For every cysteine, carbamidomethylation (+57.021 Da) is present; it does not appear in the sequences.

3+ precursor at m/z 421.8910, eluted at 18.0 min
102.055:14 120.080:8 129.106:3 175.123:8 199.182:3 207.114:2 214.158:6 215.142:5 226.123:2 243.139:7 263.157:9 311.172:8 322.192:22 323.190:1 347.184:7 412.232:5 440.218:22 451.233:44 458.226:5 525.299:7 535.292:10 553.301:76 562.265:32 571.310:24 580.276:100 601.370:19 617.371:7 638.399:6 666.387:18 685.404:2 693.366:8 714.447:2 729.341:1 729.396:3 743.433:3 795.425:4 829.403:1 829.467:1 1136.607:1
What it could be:
* EAKEIIEEFR: 0.99
PTMs: none; Molecular formula: C56H90N14O19; Calculated mass: 1262.6507 Da; Precursor mass error: +0.4 ppm; Bond coverage: 6 of 9; Observed mass: 1262.651 Da
Marked peaks: 580.276 (y4) | 553.301 (b5-H2O) | 451.233 (y3) | 562.265 (y4-H2O) | 571.310 (b5) | 322.192 (y2) | 440.218 (b4-H2O) | 666.387 (b6-H2O) | 102.055 (a1) | 120.080 (immonium F) | 175.123 (y1) | 311.172 (b3-H2O) | 693.366 (y5) | 347.184 (y5(2+)) | 458.226 (b4) | 795.425 (b7-H2O) | 226.123 (y3(2+))

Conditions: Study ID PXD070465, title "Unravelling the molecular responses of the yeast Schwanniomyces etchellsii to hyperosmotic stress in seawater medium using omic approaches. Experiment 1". Sample conditions: organism: Schwanniomyces etchellsii; strain: CECT 11406; material: yeast cells. Protease for the digest: trypsin. Acquired on TripleTOF 6600+.